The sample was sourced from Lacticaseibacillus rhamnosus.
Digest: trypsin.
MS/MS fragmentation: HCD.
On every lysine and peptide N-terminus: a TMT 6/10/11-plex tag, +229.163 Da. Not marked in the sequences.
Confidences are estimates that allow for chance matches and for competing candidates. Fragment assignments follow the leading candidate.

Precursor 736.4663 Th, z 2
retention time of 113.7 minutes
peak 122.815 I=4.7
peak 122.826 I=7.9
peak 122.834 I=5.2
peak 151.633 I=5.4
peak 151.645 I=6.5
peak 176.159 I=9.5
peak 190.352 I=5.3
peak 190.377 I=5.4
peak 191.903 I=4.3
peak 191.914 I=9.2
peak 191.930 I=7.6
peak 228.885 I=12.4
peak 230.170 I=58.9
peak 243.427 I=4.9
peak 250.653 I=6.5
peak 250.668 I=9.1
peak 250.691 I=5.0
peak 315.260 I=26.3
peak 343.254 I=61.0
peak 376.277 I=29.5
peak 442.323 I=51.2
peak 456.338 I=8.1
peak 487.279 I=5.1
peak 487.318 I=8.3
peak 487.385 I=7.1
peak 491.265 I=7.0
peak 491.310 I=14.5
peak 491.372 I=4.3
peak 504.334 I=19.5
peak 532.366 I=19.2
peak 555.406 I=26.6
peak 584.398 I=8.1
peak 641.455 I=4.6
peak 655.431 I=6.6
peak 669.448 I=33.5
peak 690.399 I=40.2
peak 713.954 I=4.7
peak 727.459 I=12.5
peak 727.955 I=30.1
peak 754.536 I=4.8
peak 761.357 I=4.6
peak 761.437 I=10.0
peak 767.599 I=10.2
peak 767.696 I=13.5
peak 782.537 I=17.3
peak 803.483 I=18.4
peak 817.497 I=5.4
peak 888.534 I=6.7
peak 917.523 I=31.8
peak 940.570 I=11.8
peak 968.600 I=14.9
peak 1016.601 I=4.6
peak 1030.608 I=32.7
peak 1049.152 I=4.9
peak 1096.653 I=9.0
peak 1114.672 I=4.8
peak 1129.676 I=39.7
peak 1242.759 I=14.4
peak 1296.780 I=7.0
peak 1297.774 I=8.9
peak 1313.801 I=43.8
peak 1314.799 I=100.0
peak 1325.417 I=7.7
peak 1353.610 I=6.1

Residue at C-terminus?
K, lysine.

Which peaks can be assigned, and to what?
376.277 y1+ +K, 504.334 y2+ +Q, 690.399 y4+ +GE, 803.483 y5+ +I, 917.523 y6+ +N, 1030.608 y7+ +L, 1129.676 y8+ +V, 343.254 b1+ +L, 442.323 b2+ +V, 555.406 b3+ +L, 669.448 b4+ +N, 782.537 b5+ +I, 968.600 b7+ +GE, 1096.653 b8+ +Q, 315.260 a1+, 641.455 a4+, 754.536 a5+, 727.459 precursor-H2O++, 727.955 precursor-NH3++, 230.170 tag ion

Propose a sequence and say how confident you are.
LVLNIGEQK - 99%

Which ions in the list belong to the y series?
y1, y2, y4, y5, y6, y7 and y8.